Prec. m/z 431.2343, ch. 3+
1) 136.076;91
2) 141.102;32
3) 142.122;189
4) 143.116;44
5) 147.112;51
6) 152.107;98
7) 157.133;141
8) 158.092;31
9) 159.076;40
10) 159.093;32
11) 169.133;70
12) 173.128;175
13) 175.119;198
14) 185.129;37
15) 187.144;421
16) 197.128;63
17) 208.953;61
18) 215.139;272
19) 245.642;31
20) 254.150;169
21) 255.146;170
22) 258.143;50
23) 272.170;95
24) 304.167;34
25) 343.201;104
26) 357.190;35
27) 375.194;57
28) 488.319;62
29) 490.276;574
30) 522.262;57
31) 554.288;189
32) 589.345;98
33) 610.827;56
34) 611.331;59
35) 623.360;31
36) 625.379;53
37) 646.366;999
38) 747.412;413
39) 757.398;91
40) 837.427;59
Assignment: ALNRPAFFAER
Estimated probability: 99%
Alternative assignments: none close
Mods: none
Monoisotopic mass: 1290.6833 Da
Error: -1.7 ppm
Cleavages seen: 8 of 10
Protein: Annexin A7 (Anxa7, Q07076)
Measured neutral mass: 1290.681 Da
Order taken from the database: N3-R4, P5-A6
Peak assignments: 175.12 is y1, 304.17 is y2, 375.19 is y3, 522.26 is y4, 837.43 is y7, 554.29 is y9++, 610.83 is y10++, 185.13 is b2, 623.36 is b6, 158.09 is y1-NH3, 357.19 is y3-H2O, 157.13 is a2, 611.33 is y10++ iso1

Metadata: Origin (species): Mus musculus. Recorded for this sample: strain: C2C12A2 myoblast subclone; material: small extracellular vesicles (exosomes) from culture supernatant; extract: ultracentrifugation exosome pellet, SDS-PAGE in-gel trypsin digest. enzyme=trypsin. The spectra come from Orbitrap Exploris 240, and fragmentation was by HCD.